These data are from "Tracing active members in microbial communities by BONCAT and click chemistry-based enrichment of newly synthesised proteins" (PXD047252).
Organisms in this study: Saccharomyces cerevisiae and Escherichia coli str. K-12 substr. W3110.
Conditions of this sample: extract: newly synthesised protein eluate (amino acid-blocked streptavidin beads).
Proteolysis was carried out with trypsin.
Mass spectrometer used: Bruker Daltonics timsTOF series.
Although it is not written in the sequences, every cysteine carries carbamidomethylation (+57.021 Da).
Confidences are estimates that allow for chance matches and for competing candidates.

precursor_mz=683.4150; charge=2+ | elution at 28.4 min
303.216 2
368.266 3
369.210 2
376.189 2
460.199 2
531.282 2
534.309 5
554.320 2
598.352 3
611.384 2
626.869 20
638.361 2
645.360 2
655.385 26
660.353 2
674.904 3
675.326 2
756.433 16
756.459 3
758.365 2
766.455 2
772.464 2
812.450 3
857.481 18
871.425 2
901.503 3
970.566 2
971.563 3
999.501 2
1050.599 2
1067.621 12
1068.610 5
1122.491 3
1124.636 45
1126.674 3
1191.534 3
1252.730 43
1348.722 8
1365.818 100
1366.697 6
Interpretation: IKGPLTTPVGGGIR, 99%
Elemental formula: C61H108N18O17; Calculated monoisotopic mass: 1364.8140 Da; Bond coverage: 7 of 13; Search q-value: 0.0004; Organism: Escherichia coli
Assigned peaks: int(GPLT) at 369.210 | y11²⁺ at 534.309 | y13²⁺ at 626.869 | y7-NH3 at 638.361 | y7 at 655.385 | precursor-NH3²⁺ at 674.904 | y8 at 756.433 | y9 at 857.481 | y10 at 970.566 | y11 at 1067.621 | y12 at 1124.636 | y13 at 1252.730 | precursor at 1365.818